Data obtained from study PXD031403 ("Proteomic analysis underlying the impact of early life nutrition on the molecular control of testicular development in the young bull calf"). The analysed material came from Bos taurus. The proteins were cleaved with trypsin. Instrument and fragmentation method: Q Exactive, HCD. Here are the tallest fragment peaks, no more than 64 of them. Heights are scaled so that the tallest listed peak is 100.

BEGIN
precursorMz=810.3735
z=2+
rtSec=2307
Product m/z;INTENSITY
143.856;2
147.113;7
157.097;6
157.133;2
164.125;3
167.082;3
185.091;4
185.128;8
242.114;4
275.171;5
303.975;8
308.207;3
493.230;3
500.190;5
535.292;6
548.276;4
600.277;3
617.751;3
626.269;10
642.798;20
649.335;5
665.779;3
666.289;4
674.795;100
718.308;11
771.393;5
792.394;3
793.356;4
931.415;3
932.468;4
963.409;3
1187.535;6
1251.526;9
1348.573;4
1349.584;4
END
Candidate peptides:
- ALSPPNDM[Oxidation]ENPYGAK (99%)
Modified residues: oxidation on M8
Calculated monoisotopic mass: 1618.7297 Da
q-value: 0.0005
Protein: Netrin-4 (NTN4, A0AAF6DLX2)
Residues: 200-214
Protein's organism: Bos taurus
Neutral mass: 1618.732 Da
Order not fixed by the main ion series: A1-L2, P5-E9, P11-Y12, G13-A14
Explained peaks:
m/z 147.113: y1
m/z 157.097: internal-SP-CO
m/z 157.133: a2
m/z 167.082: internal-SP-H2O
m/z 185.091: internal-SP
m/z 185.128: b2
m/z 275.171: y3
m/z 535.292: y5
m/z 617.751: y11-NH3^2
m/z 626.269: y11^2
m/z 642.798: y12-CH4SO^2
m/z 649.335: y6
m/z 666.289: y12-NH3^2
m/z 674.795: y12^2
m/z 718.308: y13^2
m/z 1187.535: y11-CH4SO
m/z 1251.526: y11
m/z 1348.573: y12
m/z 1349.584: y12 13C